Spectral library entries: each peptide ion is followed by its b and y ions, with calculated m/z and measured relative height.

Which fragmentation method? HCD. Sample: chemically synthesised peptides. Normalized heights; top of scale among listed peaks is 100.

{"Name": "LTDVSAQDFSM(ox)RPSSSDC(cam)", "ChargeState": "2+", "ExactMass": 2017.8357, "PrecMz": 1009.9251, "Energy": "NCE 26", "mz_array": [179.048, 215.139, 294.075, 330.166, 381.107, 429.234, 468.139, 516.266, 587.304, 652.224, 715.362, 752.296, 795.812, 808.325, 830.389, 845.346, 863.391, 902.859, 920.905, 953.383, 955.361, 977.457, 1042.393, 1064.490, 1189.461, 1211.525, 1304.488, 1367.626, 1432.547, 1503.584, 1551.711, 1590.616, 1638.743, 1689.684, 1725.775, 1804.711, 1840.802], "intensity_array": [15, 16, 19, 84, 8, 35, 14, 23, 15, 61, 21, 7, 18, 33, 19, 26, 5, 7, 17, 10, 21, 13, 73, 4, 56, 7, 93, 40, 71, 55, 10, 100, 9, 7, 4, 9, 3], "assignment": ["y1", "b2", "y2", "b3", "y3", "b4", "y4", "b5", "b6", "y6", "b7", "y13 2+", "y14 2+", "y7", "b8", "y15 2+", "b16 2+", "y16 2+", "b17 2+", "y17 2+", "y8", "b9", "y9", "b10", "y10", "b11", "y11", "b12", "y12", "y13", "b14", "y14", "b15", "y15", "b16", "y16", "b17"]}

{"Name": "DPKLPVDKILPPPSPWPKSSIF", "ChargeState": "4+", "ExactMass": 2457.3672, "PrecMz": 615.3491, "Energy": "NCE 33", "mz_array": [166.086, 213.087, 276.163, 279.170, 325.697, 339.695, 341.182, 366.202, 373.897, 383.211, 406.248, 438.599, 447.258, 453.234, 454.266, 481.261, 499.961, 503.800, 532.312, 560.342, 565.327, 581.329, 608.869, 650.387, 657.395, 670.356, 678.382, 749.436, 749.437, 765.414, 783.440, 864.461, 891.003, 893.509, 961.514, 1048.546, 1119.677, 1145.599], "intensity_array": [100, 6, 2, 5, 1, 9, 19, 1, 1, 1, 29, 3, 3, 1, 38, 29, 1, 16, 1, 74, 3, 5, 36, 9, 7, 1, 83, 11, 11, 4, 1, 9, 3, 2, 12, 3, 8, 1], "assignment": ["y1", "b2", "b5 2+", "y2", "b6 2+", "y6 2+", "b3", "y3", "b10 3+", "b7 2+", "b11 3+", "b12 3+", "b8 2+", "y4", "b4", "y8 2+", "b14 3+", "b9 2+", "b15 3+", "b10 2+", "y15 3+", "y5", "b11 2+", "b6", "b12 2+", "y12 2+", "y6", "y20 3+", "b14 2+", "b7", "y14 2+", "y7", "b16 2+", "b8", "y8", "y9", "b10", "y10"]}

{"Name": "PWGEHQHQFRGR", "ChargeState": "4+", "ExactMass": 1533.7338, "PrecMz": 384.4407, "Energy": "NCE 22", "mz_array": [175.119, 232.140, 267.481, 268.159, 284.139, 304.135, 310.167, 332.188, 341.161, 355.853, 368.164, 398.867, 400.717, 417.875, 436.694, 454.215, 464.747, 470.203, 479.901, 533.276, 597.797, 607.262, 626.308, 663.369, 735.321], "intensity_array": [1, 1, 1, 1, 5, 4, 2, 3, 1, 10, 5, 1, 26, 52, 1, 1, 22, 4, 100, 6, 2, 4, 11, 1, 1], "assignment": ["y1", "y2", "y6 3+", "y4 2+", "b2", "b5 2+", "y7 3+", "y5 2+", "b3", "y8 3+", "b6 2+", "y9 3+", "y6 2+", "y10 3+", "b7 2+", "b11 3+", "y7 2+", "b4", "y11 3+", "y8 2+", "y9 2+", "b5", "y10 2+", "y5", "b6"]}

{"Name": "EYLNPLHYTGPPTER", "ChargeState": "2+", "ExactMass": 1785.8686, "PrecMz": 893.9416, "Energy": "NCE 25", "mz_array": [175.119, 293.113, 304.162, 406.197, 520.240, 529.257, 585.799, 599.315, 617.293, 634.325, 656.336, 691.347, 691.841, 730.377, 747.889, 757.384, 829.420, 867.436, 920.447, 1030.499, 1057.506, 1131.547, 1170.590, 1188.568, 1267.643, 1381.686, 1382.674, 1494.770, 1612.764], "intensity_array": [9, 24, 3, 13, 19, 12, 3, 16, 6, 100, 32, 61, 5, 9, 40, 36, 25, 32, 65, 18, 63, 12, 11, 8, 79, 22, 5, 6, 6], "assignment": ["y1", "b2", "y2", "b3", "b4", "y9 2+", "y10 2+", "y5", "b5", "y11 2+", "y6", "y12 2+", "b12 2+", "b6", "y13 2+", "y7", "y14 2+", "b7", "y8", "b8", "y9", "b9", "y10", "b10", "y11", "y12", "b12", "y13", "b14"]}

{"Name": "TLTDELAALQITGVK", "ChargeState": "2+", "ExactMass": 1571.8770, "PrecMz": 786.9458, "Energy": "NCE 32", "mz_array": [147.113, 215.139, 246.181, 303.203, 316.187, 404.250, 431.214, 517.334, 560.256, 645.393, 673.340, 744.377, 758.477, 815.415, 829.514, 900.551, 1013.635, 1142.678, 1257.705, 1358.753], "intensity_array": [28, 63, 5, 17, 14, 38, 8, 21, 17, 27, 8, 5, 47, 5, 79, 100, 44, 16, 29, 40], "assignment": ["y1", "b2", "y2", "y3", "b3", "y4", "b4", "y5", "b5", "y6", "b6", "b7", "y7", "b8", "y8", "y9", "y10", "y11", "y12", "y13"]}

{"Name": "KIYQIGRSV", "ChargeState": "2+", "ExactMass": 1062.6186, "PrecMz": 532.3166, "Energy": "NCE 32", "mz_array": [118.086, 205.118, 242.186, 330.195, 361.219, 405.250, 411.727, 418.241, 430.261, 468.269, 473.777, 531.325, 533.308, 646.392, 659.383, 703.414, 822.447, 935.531], "intensity_array": [1, 1, 7, 1, 1, 2, 1, 16, 2, 1, 2, 21, 1, 2, 23, 1, 100, 31], "assignment": ["y1", "y2", "b2", "y6 2+", "y3", "b3", "y7 2+", "y4", "b7 2+", "y8 2+", "b8 2+", "y5", "b4", "b5", "y6", "b6", "y7", "y8"]}

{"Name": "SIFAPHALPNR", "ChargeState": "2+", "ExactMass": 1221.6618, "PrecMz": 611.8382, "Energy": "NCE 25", "mz_array": [175.119, 201.123, 348.192, 354.201, 386.215, 402.727, 419.229, 419.235, 438.246, 499.299, 511.780, 570.336, 653.341, 724.378, 804.448, 837.462, 875.485, 1022.553], "intensity_array": [5, 20, 39, 14, 27, 61, 17, 17, 27, 5, 65, 12, 5, 5, 100, 16, 18, 26], "assignment": ["y1", "b2", "b3", "y6 2+", "y3", "y7 2+", "b4", "b8 2+", "y8 2+", "y4", "y9 2+", "y5", "b6", "b7", "y7", "b8", "y8", "y9"]}

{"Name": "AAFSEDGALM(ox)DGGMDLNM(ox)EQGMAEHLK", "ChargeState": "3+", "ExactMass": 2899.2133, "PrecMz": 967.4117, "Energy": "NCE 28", "mz_array": [143.081, 147.113, 260.197, 290.150, 377.182, 397.256, 506.225, 526.298, 597.336, 652.292, 678.273, 728.376, 785.397, 888.889, 946.403, 1019.920, 1042.499, 1076.463, 1111.981, 1140.492, 1189.534, 1198.005, 1262.527, 1303.577, 1306.043], "intensity_array": [43, 56, 27, 74, 26, 49, 24, 39, 56, 23, 30, 30, 67, 52, 52, 82, 48, 75, 31, 100, 62, 61, 34, 48, 70], "assignment": ["b2", "y1", "y2", "b3", "b4", "y3", "b5", "y4", "y5", "y11 2+", "b7", "y6", "y7", "y16 2+", "y17 2+", "y18 2+", "y9", "y19 2+", "y20 2+", "y21 2+", "y10", "y22 2+", "y23 2+", "y11", "y24 2+"]}

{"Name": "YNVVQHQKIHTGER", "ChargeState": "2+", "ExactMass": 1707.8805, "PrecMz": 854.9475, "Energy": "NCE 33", "mz_array": [278.114, 361.183, 377.182, 462.231, 599.290, 716.394, 840.469, 968.527, 1105.586, 1233.645], "intensity_array": [100, 27, 65, 30, 45, 32, 44, 57, 83, 63], "assignment": ["b2", "y3", "b3", "y4", "y5", "y12 2+", "y7", "y8", "y9", "y10"]}

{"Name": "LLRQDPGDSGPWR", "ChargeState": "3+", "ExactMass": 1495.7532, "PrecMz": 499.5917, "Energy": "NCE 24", "mz_array": [175.119, 227.175, 229.629, 258.140, 301.656, 313.685, 361.198, 362.211, 383.277, 390.722, 436.206, 448.235, 458.251, 491.751, 515.273, 520.262, 602.305, 626.362, 635.800, 692.342, 717.331, 774.353, 780.436, 871.406, 895.463, 982.495, 1039.517], "intensity_array": [18, 12, 20, 8, 14, 24, 5, 9, 4, 29, 69, 56, 42, 25, 61, 9, 84, 100, 36, 24, 36, 26, 10, 19, 25, 7, 5], "assignment": ["y1", "b2", "y3 2+", "y4 2+", "y5 2+", "b5 2+", "y2", "b6 2+", "b3", "b7 2+", "y8 2+", "b8 2+", "y3", "b9 2+", "y4", "b10 2+", "y5", "b5", "y11 2+", "y12 2+", "y6", "y7", "b7", "y8", "b8", "b9", "b10"]}

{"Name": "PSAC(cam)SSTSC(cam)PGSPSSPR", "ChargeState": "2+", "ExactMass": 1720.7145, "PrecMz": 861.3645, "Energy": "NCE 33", "mz_array": [175.119, 185.092, 256.129, 272.172, 359.204, 416.160, 446.236, 503.192, 543.289, 590.224, 630.321, 687.342, 691.272, 733.804, 778.304, 784.395, 938.334, 944.425, 1031.458, 1132.505, 1179.441, 1219.537, 1306.569, 1466.600, 1537.637, 1624.669], "intensity_array": [3, 14, 16, 14, 9, 18, 2, 7, 53, 3, 7, 7, 3, 3, 3, 100, 5, 28, 39, 28, 3, 33, 39, 23, 13, 11], "assignment": ["y1", "b2", "b3", "y2", "y3", "b4", "y4", "b5", "y5", "b6", "y6", "y7", "b7", "y14 2+", "b8", "y8", "b9", "y9", "y10", "y11", "b12", "y12", "y13", "y14", "y15", "y16"]}

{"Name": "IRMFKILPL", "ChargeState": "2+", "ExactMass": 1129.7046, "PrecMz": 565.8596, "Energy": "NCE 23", "mz_array": [132.102, 229.155, 342.239, 395.244, 451.786, 500.312, 509.318, 676.396, 789.480, 902.564], "intensity_array": [6, 87, 9, 2, 11, 9, 3, 4, 11, 100], "assignment": ["y1", "y2", "y3", "b6 2+", "b7 2+", "b8 2+", "y8 2+", "b5", "b6", "b7"]}

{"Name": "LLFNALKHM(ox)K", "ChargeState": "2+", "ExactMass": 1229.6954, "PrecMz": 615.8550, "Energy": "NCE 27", "mz_array": [147.113, 227.175, 294.148, 374.244, 429.237, 431.207, 469.285, 502.771, 542.802, 559.313, 559.324, 672.386, 743.423, 857.466, 1004.535], "intensity_array": [11, 47, 19, 10, 4, 32, 5, 100, 10, 54, 54, 21, 19, 30, 40], "assignment": ["y1", "b2", "y2", "b3", "y7 2+", "y3", "b8 2+", "y8 2+", "b9 2+", "y9 2+", "b5", "y5", "y6", "y7", "y8"]}

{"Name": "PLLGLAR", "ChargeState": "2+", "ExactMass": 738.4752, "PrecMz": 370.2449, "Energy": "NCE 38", "mz_array": [175.119, 211.144, 246.156, 359.240, 416.262, 529.346, 642.430], "intensity_array": [57, 34, 8, 4, 53, 100, 52], "assignment": ["y1", "b2", "y2", "y3", "y4", "y5", "y6"]}